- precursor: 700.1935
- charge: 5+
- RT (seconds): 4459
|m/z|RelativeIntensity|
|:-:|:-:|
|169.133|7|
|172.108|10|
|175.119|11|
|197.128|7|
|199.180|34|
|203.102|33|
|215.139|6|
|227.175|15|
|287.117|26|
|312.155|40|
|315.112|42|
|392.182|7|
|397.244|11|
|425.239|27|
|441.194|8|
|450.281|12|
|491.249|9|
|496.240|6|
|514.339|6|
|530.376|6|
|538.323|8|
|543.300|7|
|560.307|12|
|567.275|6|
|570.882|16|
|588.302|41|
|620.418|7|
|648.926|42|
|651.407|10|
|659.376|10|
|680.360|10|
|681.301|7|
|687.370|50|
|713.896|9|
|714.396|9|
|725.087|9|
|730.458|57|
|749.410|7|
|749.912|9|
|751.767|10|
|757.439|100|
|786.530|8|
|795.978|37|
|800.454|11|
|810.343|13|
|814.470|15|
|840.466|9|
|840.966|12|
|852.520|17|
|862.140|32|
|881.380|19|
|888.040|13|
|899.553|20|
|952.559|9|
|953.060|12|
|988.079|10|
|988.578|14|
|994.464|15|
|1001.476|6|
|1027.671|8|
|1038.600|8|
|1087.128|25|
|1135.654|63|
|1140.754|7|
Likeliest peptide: IIPVDIYVPGC(cam)PPTAEALMYGVLQLQKKVKR
Confidence: 99%
PTMs: carbamidomethylation on C11 | Chemical formula: C161H266N40O42S2 | Intensity explained: 74% | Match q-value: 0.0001 | From protein: Probable NADH dehydrogenase [ubiquinone] iron-sulfur protein 7, mitochondrial (ND-20, Q9VXK7) | Position in protein: 181-211 | Protein's organism: Drosophila melanogaster | Observed mass: 3495.931 Da | Stretches of unproven order: P3-D5, P9-C11, Q24-L25, Q26-K27, K28-K30
Labelled peaks:
169.133: internal-PV-CO
175.119: y1
197.128: internal-PV
199.180: a2
227.175: b2
312.155: internal-PVD
315.112: internal-PGC(cam)
392.182: internal-DIY
425.239: internal-IPVD
491.249: internal-VDIY
496.240: internal-PPTAE
514.339: y8++
530.376: y4
538.323: b5
567.275: internal-PPTAEA
570.882: y9++
588.302: internal-PVDIY
620.418: y10++
648.926: y11++
651.407: b6
687.370: internal-PVDIYV
725.087: y19+++
730.458: y12++
757.439: y20+++
786.530: y6
795.978: y13++
814.470: b7
852.520: y14++
862.140: y23+++
888.040: y15++
952.559: y16++
953.060: y16++ isotope
988.079: y17++
988.578: y17++ isotope
1027.671: y8
1038.600: y18++
1087.128: y19++
1135.654: y20++
1140.754: y9

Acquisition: Source organism: Drosophila melanogaster. Recorded for this sample: material: ovary; genotype: transgenic Zucchini-TurboID; treatment: bait: Zucchini-TurboID; extract: streptavidin-enriched biotinylated peptides. Proteins were cut into peptides with trypsin. Spectra were recorded on Orbitrap Eclipse using HCD fragmentation.